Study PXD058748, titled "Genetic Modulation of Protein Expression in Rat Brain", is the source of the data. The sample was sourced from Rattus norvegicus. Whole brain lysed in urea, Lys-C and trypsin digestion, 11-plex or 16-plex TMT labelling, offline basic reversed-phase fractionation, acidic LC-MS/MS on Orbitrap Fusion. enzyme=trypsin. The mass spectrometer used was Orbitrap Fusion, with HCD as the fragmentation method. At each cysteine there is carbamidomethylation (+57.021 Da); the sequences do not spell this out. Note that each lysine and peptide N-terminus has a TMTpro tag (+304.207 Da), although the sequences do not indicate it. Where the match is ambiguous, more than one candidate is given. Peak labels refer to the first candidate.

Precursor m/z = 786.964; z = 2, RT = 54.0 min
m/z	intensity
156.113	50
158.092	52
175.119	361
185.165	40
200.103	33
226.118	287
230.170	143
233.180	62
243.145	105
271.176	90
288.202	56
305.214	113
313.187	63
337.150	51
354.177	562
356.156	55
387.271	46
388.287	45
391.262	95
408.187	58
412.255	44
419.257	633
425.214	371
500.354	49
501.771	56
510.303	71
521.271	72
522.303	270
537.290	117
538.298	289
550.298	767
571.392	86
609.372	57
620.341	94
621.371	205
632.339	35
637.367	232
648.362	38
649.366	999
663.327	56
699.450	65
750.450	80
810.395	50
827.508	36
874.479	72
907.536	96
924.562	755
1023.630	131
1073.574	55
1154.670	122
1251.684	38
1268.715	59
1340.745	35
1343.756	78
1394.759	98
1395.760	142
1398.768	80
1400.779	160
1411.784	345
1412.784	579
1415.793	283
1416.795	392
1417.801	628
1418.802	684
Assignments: {"649.366": "b3", "550.298": "b2", "924.562": "y8", "419.257": "b1", "354.177": "int(PQQ)", "425.214": "int(PQQA)", "175.119": "y1", "538.298": "int(PQQAL)", "226.118": "int(PQ)", "522.303": "a2", "637.367": "int(PQQALV)", "621.371": "a3", "1023.630": "y9", "1154.670": "y10", "305.214": "tag ion", "907.536": "y8-NH3", "391.262": "a1", "271.176": "y2-NH3", "571.392": "y5", "874.479": "b5", "699.450": "y6", "313.187": "int(QAL)", "288.202": "y2", "1073.574": "b7", "158.092": "y1-NH3", "500.354": "y4", "387.271": "y3", "412.255": "int(QALV)", "827.508": "y7", "632.339": "b3-NH3", "200.103": "int(QA)"}
Proposed sequence: NMVPQQALVIR (almost certain)
Formula: C63[13C]7H122N18[15N]2O18S | Monoisotopic mass: 1571.9142 Da | Share of listed intensity explained: 59% | Bonds covered: 10 of 10 | Measured neutral mass: 1571.913 Da | Order taken from the database: none